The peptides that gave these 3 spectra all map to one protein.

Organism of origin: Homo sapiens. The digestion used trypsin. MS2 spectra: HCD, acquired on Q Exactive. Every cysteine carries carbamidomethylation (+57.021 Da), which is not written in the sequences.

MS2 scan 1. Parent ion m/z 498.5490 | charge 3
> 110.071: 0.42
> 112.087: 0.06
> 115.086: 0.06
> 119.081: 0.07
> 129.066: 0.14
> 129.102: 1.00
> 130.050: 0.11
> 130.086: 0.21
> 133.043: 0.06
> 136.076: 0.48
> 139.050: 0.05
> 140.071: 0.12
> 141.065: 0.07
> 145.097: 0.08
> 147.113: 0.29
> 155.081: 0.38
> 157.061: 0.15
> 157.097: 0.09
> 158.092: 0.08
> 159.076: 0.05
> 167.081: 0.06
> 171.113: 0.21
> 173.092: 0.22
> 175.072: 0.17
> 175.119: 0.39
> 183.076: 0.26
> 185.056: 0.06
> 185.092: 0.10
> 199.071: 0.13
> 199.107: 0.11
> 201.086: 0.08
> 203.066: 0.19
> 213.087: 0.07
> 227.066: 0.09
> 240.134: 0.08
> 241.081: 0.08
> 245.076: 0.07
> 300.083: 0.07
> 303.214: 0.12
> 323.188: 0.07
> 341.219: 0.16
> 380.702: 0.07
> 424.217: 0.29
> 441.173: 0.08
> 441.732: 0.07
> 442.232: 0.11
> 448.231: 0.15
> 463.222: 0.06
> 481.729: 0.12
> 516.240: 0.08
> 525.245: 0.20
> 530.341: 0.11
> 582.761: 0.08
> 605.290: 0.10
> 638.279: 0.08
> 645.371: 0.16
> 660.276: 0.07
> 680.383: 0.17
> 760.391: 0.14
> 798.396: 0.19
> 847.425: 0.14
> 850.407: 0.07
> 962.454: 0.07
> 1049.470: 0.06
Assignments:
* 175.12 = y1
* 303.21 = y2
* 530.34 = y4
* 645.37 = y5
* 323.19 = y5^2
* 760.39 = y6
* 380.70 = y6^2
* 847.43 = y7
* 424.22 = y7^2
* 962.45 = y8
* 481.73 = y8^2
* 525.25 = y9^2
* 582.76 = y10^2
* 201.09 = b2
* 158.09 = y1-17
* 516.24 = y9-18^2
* 638.28 = y11-18^2
* 183.08 = b2-18
* 173.09 = a2
* 112.09 = R-17 immonium
Call: EAEDSDSDDNIKR [0.99]

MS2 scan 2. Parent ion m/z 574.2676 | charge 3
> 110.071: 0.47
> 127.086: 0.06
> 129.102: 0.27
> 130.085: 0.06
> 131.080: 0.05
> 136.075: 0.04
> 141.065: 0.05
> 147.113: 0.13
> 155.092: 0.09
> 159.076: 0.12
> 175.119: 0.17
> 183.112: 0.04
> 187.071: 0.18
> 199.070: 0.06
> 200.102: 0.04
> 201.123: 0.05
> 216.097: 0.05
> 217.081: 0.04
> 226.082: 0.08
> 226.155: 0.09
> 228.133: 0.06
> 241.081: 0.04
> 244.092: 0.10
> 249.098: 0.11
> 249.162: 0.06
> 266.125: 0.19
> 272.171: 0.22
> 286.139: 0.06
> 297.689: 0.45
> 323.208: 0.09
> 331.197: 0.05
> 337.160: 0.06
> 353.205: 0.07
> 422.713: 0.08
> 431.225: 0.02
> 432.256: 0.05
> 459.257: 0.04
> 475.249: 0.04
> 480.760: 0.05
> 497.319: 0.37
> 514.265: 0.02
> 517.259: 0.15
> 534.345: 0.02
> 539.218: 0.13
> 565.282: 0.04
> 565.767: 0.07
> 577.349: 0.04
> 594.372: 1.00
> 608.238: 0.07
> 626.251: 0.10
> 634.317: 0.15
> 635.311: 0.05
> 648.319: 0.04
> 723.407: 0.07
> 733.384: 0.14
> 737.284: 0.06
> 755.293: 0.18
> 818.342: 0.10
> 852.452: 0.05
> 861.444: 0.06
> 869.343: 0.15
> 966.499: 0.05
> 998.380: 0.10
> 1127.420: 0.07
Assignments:
* 175.12 = y1
* 272.17 = y2
* 497.32 = y4
* 249.16 = y4^2
* 594.37 = y5
* 297.69 = y5^2
* 723.41 = y6
* 852.45 = y7
* 966.50 = y8
* 266.13 = b2
* 337.16 = b3
* 539.22 = b5
* 626.25 = b6
* 755.29 = b7
* 869.34 = b8
* 998.38 = b9
* 1127.42 = b10
* 577.35 = y5-17
* 353.21 = y6-18^2
* 249.10 = b2-17
* 608.24 = b6-18
* 737.28 = b7-18
* 131.08 = internal-AS-28
* 141.07 = internal-AS-18
* 159.08 = internal-AS
* 199.07 = internal-SE-18
* 200.10 = internal-QA
* 216.10 = internal-EN-28
* 217.08 = internal-SE
* 226.08 = internal-EN-18
* 226.16 = internal-PK
* 244.09 = internal-EN
* 323.21 = internal-PPK
* 110.07 = H immonium
Call: HQASDSENEEPPKPR [0.99]
Apparently also in the isolation window: GEVQVSDKER, charge 2, m/z 573.79; its peaks: b2 187.07, b3 286.14, y3 432.26, y5 634.32, y6 733.38, y7 861.44

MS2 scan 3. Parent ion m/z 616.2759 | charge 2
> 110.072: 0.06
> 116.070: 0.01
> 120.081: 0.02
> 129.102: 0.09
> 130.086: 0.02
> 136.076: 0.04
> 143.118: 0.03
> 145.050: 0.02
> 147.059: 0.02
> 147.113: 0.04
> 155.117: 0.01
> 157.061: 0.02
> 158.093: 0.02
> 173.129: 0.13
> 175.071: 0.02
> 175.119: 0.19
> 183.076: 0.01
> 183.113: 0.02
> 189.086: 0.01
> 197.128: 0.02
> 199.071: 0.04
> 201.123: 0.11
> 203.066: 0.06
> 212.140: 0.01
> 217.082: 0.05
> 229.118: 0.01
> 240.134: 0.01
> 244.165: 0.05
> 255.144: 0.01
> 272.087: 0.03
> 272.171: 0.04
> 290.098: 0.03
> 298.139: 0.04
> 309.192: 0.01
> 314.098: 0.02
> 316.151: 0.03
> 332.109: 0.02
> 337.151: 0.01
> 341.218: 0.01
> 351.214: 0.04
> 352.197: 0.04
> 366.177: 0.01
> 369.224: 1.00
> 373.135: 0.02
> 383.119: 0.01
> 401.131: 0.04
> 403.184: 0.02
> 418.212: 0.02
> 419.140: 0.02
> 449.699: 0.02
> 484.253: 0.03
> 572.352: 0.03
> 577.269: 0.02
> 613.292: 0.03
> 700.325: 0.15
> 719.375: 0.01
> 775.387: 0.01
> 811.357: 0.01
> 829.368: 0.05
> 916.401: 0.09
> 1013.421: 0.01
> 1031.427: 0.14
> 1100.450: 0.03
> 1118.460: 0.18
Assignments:
* 175.12 = y1
* 272.17 = y2
* 369.22 = y3
* 484.25 = y4
* 613.29 = y5
* 700.33 = y6
* 829.37 = y7
* 916.40 = y8
* 1031.43 = y9
* 1118.46 = y10
* 201.12 = b2
* 316.15 = b3
* 403.18 = b4
* 158.09 = y1-17
* 255.14 = y2-17
* 351.21 = y3-18
* 352.20 = y3-17
* 811.36 = y7-18
* 449.70 = y8-18^2
* 1013.42 = y9-18
* 1100.45 = y10-18
* 183.11 = b2-18
* 298.14 = b3-18
* 173.13 = a2
* 175.07 = internal-SD-28
* 189.09 = internal-SE-28
* 199.07 = internal-SE-18
* 203.07 = internal-SD
* 217.08 = internal-SE
* 272.09 = internal-SDS-18
* 290.10 = internal-SDS
* 314.10 = internal-DSE-18
* 332.11 = internal-DSE
* 419.14 = internal-SDSE
Call: ISDSESEDPPR [0.99]

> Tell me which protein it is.
Protein IWS1 homolog (IWS1, Q96ST2).

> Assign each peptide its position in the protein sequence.
HQASDSENEEPPKPR (193-207), ISDSESEDPPR (247-257), EAEDSDSDDNIKR (507-519).

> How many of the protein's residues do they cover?
39 of its 819 residues (5%).